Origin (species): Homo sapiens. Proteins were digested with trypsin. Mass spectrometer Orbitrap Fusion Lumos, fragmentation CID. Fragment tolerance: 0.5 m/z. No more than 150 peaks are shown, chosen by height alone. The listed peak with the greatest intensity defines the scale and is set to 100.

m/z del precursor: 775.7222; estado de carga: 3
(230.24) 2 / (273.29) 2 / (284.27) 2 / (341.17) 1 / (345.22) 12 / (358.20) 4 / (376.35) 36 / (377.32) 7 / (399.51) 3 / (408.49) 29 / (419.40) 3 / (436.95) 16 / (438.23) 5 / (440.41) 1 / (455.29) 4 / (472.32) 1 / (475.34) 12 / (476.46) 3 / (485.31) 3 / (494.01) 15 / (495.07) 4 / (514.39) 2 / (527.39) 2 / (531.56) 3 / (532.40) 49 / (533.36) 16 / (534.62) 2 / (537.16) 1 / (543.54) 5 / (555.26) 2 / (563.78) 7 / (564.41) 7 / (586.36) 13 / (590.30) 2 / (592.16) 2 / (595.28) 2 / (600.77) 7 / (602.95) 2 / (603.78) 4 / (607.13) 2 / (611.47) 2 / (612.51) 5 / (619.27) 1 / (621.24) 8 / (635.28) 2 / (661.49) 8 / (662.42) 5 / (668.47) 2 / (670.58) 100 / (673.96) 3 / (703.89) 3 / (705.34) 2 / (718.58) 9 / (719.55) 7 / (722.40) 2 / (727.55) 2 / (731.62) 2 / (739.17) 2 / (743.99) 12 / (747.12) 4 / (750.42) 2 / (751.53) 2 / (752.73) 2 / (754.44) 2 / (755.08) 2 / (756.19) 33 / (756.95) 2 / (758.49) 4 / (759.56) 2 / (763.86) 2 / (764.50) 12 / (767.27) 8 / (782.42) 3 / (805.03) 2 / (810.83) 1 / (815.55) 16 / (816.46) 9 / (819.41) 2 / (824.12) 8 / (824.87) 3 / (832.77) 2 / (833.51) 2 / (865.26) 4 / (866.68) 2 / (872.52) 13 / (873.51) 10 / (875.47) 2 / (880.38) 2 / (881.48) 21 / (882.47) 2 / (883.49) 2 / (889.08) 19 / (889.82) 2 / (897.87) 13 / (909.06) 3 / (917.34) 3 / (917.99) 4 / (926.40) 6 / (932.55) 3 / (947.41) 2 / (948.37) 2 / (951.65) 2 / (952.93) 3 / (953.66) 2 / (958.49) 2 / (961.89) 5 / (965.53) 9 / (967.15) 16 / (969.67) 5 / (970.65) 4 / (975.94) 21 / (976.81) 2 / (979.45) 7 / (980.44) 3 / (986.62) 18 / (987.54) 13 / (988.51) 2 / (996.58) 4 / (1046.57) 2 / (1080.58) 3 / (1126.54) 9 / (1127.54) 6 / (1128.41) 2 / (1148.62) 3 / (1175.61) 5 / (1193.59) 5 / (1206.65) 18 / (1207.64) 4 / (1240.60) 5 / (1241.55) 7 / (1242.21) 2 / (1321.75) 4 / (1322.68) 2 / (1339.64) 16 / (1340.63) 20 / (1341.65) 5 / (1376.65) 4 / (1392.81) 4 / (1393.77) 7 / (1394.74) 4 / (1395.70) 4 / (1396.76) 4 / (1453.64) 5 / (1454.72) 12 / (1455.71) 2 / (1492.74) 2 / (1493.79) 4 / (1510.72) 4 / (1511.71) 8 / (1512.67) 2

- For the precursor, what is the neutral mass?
  The value is 2324.145 Da, the product of (m/z − 1.00728) and 3.

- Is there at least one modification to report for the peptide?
  Yes, it carries a TMT 6/10/11-plex tag on the N-terminus and a TMT 6/10/11-plex tag on K17.

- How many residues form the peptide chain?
  The peptide has 17 residues.

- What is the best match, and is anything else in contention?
  1. (tmt)-QNYDDNFNVNGPGEGVK(tmt), confident

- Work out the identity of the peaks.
  376.35 is y1; 377.32 is y1 isotope; 408.49 is y6++; 436.95 is y7++; 455.29 is b2-NH3; 475.34 is y2; 476.46 is y2 isotope; 494.01 is y8++; 532.40 is y3; 533.36 is y3 isotope; 543.54 is y9++; 635.28 is b3; 661.49 is y4; 662.42 is y4 isotope; 670.58 is b9++; 673.96 is y11++; 718.58 is y5 or b10-H2O++; 756.19 is b11++; 815.55 is y6; 816.46 is y6 isotope; 824.12 is b13-H2O++; 872.52 is y7; 897.87 is b14++; 979.45 is b6; 980.44 is b6 isotope; 986.62 is y8; 987.54 is y8 isotope; 1126.54 is b7; 1127.54 is b7 isotope; 1240.60 is b8; 1339.64 is b9; 1453.64 is b10; 1510.72 is b11

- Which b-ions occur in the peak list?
  b3, b6, b7, b8, b9, b10, b11 and b14.